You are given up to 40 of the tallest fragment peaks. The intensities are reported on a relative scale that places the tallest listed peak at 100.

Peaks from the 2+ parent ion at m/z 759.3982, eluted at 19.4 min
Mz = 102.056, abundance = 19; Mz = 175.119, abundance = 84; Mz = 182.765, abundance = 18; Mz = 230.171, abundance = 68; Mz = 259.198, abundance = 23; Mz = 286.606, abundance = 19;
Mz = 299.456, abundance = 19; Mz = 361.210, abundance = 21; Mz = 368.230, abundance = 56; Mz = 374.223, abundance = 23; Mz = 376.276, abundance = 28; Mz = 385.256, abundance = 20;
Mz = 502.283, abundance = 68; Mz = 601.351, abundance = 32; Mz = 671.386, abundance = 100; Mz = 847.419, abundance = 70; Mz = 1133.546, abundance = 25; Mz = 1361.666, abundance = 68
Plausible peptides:
1. [+229.1629]-GSQVMDATNPIR	99%
Mods: a TMT 6/10/11-plex tag on the N-terminus
Error: -3.4 ppm
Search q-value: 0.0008
Protein: Apolipoprotein A-Ib (apoa1b, A0A0R4IKF0)
Residues: 88-99
Protein's organism: Danio rerio
Precursor neutral mass: 1516.782 Da
Cleavage: one end was not made by the enzyme
Residues whose order the peaks leave open: G1-S2, M5-D6, A7-N9, P10-I11
Ion assignments: 671.386 -> y6+, 175.119 -> y1+, 847.419 -> b6+, 230.171 -> tag ion, 502.283 -> b3+, 368.230 -> y3-NH3+, 601.351 -> b4+, 1133.546 -> b9+, 259.198 -> a1+, 374.223 -> b2+, 385.256 -> y3+

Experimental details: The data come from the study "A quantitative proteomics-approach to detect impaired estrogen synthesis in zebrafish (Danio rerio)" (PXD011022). The sample material stems from Danio rerio. Experimental condition: material: testis; time: 21 days exposure. Digestion was done with trypsin. The measurements were made on Q Exactive.